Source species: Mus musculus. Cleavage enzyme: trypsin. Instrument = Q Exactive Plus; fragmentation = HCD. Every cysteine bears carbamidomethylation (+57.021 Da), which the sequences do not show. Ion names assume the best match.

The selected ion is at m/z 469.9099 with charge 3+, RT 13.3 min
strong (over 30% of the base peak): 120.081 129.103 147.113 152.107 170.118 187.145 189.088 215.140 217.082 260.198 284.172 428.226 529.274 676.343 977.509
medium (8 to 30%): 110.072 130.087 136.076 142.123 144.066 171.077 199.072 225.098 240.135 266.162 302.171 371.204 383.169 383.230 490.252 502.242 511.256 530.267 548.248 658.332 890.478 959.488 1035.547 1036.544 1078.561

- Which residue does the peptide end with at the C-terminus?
  Lysine, K.

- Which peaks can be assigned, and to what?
  147.113 is y1, 284.172 is y2, 371.204 is y3, 428.226 is y4, 529.274 is y5, 676.343 is y6, 890.478 is y7, 977.509 is y8, 1078.561 is y9, 215.140 is b2, 129.103 is y1-H2O, 130.087 is y1-NH3, 266.162 is y2-H2O, 658.332 is y6-H2O, 959.488 is y8-H2O, 187.145 is a2, 302.171 is a3, 171.077 is internal-TS-H2O, 189.088 is internal-TS, 199.072 is internal-TD-H2O, 217.082 is internal-TD, 225.098 is internal-SH, 383.169 is internal-TGSH, 110.072 is immonium H, 120.081 is immonium F

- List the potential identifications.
  LTDTSK(hib)FTGSHK, probability 0.90

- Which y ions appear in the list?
  y1, y2, y3, y4, y5, y6, y7, y8 and y9.

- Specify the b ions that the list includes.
  b2.

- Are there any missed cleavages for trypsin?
  No.